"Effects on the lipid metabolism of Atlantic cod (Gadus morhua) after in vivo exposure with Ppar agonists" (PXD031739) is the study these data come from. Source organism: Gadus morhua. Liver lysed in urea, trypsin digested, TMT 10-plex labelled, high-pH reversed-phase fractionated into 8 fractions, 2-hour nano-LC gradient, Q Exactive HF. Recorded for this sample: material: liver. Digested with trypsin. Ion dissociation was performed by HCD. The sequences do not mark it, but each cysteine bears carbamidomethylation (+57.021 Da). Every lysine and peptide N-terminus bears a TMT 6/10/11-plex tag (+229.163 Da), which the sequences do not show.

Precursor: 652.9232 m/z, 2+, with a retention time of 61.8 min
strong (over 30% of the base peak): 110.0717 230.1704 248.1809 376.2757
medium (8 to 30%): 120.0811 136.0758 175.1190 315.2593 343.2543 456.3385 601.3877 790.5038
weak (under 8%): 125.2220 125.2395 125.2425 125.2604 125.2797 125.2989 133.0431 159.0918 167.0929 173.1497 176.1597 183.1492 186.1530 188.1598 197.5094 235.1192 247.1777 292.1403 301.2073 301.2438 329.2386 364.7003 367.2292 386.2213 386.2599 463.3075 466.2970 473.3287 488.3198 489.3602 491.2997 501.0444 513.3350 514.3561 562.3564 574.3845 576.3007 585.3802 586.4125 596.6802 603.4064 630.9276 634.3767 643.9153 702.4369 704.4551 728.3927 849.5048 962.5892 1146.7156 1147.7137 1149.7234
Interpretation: LLFTPQK (95%)
PTMs: only the fixed ones; Observed mass: 1303.832 Da
Marked peaks:
120.08: Imm-F
230.17: whole tag
315.26: a1
343.25: b1
376.28: y1
456.34: b2
601.39: y3
603.41: b3
643.92: prec-H2O++
702.44: y4
704.46: b4
849.50: y5
962.59: y6